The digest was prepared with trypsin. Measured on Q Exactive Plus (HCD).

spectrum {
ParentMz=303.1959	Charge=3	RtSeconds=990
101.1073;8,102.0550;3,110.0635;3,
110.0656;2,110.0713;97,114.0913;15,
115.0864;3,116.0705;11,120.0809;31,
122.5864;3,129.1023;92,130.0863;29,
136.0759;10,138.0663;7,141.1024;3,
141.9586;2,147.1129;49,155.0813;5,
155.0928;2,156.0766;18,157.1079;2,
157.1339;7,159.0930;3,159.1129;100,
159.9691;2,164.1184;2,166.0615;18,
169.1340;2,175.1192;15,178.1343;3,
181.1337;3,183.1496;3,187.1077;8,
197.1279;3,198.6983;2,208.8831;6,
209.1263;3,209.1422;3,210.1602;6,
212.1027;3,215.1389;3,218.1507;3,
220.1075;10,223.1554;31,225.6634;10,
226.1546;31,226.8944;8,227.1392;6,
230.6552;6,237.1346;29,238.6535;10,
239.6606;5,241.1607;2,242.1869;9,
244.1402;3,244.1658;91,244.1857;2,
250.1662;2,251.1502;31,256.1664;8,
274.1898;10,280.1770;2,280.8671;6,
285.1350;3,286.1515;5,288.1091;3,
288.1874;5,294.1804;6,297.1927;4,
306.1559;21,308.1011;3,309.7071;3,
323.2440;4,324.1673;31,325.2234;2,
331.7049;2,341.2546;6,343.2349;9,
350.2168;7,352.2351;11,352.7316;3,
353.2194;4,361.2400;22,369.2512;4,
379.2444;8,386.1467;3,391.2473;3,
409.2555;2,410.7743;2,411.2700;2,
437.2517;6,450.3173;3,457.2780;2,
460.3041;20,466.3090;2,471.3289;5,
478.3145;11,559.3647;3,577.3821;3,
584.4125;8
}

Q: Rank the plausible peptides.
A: SVHIKVPK 99%

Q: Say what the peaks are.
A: 147.11 [y1+]; 244.17 [y2+]; 122.59 [y2++]; 343.23 [y3+]; 471.33 [y4+]; 584.41 [y5+]; 361.24 [y6++]; 241.16 [y6+++]; 410.77 [y7++]; 187.11 [b2+]; 324.17 [b3+]; 437.25 [b4+]; 129.10 [y1-H2O+]; 130.09 [y1-NH3+]; 226.15 [y2-H2O+]; 227.14 [y2-NH3+]; 325.22 [y3-H2O+]; 306.16 [b3-H2O+]; 159.11 [a2+]; 409.26 [a4+]; 297.19 [precursor-H2O+++]; 169.13 [internal-VP-CO]; 197.13 [internal-VP]; 223.16 [internal-HI-CO]; 237.13 [internal-VH]; 242.19 [internal-IK]; 251.15 [internal-HI]; 341.25 [internal-IKV]; 350.22 [internal-VHI]; 379.24 [internal-HIK]; 478.31 [internal-VHIK]; 101.11 [K immonium]; 110.07 [H immonium]